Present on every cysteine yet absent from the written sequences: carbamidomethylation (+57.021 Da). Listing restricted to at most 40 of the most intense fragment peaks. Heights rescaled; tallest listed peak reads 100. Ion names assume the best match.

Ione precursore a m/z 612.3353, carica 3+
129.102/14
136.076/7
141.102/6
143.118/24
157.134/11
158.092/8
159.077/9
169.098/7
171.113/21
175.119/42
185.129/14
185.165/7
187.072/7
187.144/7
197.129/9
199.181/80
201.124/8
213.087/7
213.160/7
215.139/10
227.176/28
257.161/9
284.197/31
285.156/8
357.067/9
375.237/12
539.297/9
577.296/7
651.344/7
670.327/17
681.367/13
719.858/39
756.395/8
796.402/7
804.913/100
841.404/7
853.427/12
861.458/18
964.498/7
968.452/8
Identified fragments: {"175.119": "y1", "375.237": "y3", "651.344": "y5", "853.427": "y7", "968.452": "y8", "670.327": "y11(2+)", "719.858": "y12(2+)", "804.913": "y14(2+)", "861.458": "y15(2+)", "227.176": "b2", "284.197": "b3", "158.092": "y1-17", "257.161": "y2-17", "796.402": "y14-17(2+)", "199.181": "a2", "143.118": "internal LG-28", "171.113": "internal LG", "185.165": "internal IV-28", "201.124": "internal VT", "213.160": "internal IV"}
Candidates:
1. LLGIVTNRDMAFETVR | 99%
Mods: none
Molecular formula: C80H135N23O24S
Calculated monoisotopic mass: 1833.9771 Da
Mass error: +3.8 ppm
Bonds covered: 10 of 15
Precursor neutral mass: 1833.984 Da

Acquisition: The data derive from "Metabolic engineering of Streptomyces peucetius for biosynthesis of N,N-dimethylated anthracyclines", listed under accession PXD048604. Source species: Streptomyces peucetius subsp. caesius. Protein cleavage by trypsin. Acquisition details: instrument Q Exactive HF, fragmentation HCD.